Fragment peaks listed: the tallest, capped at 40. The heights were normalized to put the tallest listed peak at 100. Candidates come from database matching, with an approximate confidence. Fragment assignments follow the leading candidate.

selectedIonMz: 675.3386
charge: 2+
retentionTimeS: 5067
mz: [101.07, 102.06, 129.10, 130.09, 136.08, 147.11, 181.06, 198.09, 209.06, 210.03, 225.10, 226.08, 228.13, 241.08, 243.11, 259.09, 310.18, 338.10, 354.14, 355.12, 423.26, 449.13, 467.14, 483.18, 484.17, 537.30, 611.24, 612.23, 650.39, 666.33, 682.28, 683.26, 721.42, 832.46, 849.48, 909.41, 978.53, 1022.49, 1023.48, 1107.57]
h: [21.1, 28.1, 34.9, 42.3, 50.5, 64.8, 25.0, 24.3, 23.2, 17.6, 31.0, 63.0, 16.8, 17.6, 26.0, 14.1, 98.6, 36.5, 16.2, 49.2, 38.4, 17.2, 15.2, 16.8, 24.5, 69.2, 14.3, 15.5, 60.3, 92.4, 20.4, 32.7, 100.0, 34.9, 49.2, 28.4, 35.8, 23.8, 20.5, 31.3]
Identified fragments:
147.11 → y1
310.18 → y2
423.26 → y3
537.30 → y4
650.39 → y5
721.42 → y6
849.48 → y7
978.53 → y8
1107.57 → y9
243.11 → b2
129.10 → y1-H2O
130.09 → y1-NH3
832.46 → y7-NH3
225.10 → b2-H2O
226.08 → b2-NH3
354.14 → b3-H2O
355.12 → b3-NH3
483.18 → b4-H2O
484.17 → b4-NH3
611.24 → b5-H2O
612.23 → b5-NH3
682.28 → b6-H2O
683.26 → b6-NH3
909.41 → b8-H2O
1022.49 → b9-H2O
1023.48 → b9-NH3
101.07 → a1
666.33 → precursor-H2O++
228.13 → int LN
241.08 → int EE-H2O
259.09 → int EE
102.06 → immonium E
136.08 → immonium Y
Best candidate: QNEEQALNLYK - 0.99
Modifications: none | Molecular formula: C58H92N16O21 | Precursor error: +0.3 ppm | Matched intensity: 89% | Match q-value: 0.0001 | Order not fixed by the main ion series: Q1-N2

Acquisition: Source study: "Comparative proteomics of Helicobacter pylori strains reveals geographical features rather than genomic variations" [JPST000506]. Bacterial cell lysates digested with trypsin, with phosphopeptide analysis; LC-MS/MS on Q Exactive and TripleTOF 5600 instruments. Sample conditions: organism: Helicobacter pylori. Digest: trypsin.